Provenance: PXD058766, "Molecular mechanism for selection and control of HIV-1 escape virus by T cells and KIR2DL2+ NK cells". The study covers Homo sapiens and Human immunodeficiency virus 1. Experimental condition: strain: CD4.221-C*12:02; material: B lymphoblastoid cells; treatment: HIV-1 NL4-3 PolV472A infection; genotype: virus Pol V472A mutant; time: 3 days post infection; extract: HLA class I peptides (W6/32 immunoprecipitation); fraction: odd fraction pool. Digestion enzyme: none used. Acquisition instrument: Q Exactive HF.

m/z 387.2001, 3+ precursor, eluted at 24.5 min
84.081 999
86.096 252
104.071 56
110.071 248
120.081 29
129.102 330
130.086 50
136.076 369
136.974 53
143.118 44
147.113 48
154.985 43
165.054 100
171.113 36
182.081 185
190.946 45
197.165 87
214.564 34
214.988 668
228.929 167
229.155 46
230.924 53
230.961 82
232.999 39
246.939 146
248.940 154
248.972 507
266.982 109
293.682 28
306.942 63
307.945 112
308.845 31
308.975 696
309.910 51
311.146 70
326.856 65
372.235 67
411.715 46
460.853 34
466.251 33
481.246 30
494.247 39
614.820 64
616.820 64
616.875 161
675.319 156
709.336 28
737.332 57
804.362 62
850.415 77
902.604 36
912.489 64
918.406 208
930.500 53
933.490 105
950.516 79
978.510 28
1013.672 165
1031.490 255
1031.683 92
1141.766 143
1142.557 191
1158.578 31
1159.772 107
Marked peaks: 182.081 -> y1 +Y, 675.319 -> y5, 804.362 -> y6 +E, 918.406 -> y7 +N, 1031.490 -> y8 +I, 978.510 -> b8, 481.246 -> b8-NH3 2+, 950.516 -> a8, 494.247 -> int AREH, 84.081 -> imm K-NH3, 86.096 -> imm L/I, 110.071 -> imm H, 136.076 -> imm Y
Top hit: KINEAREHY (prob. 99%)
Formula: C50H78N16O16
Share of listed intensity explained: 34%
Cleavages seen: 5 of 8
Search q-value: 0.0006
Source protein: Dynein axonemal heavy chain 9 (DNAH9, Q9NYC9)
Protein's organism: Homo sapiens
Measured neutral mass: 1158.578 Da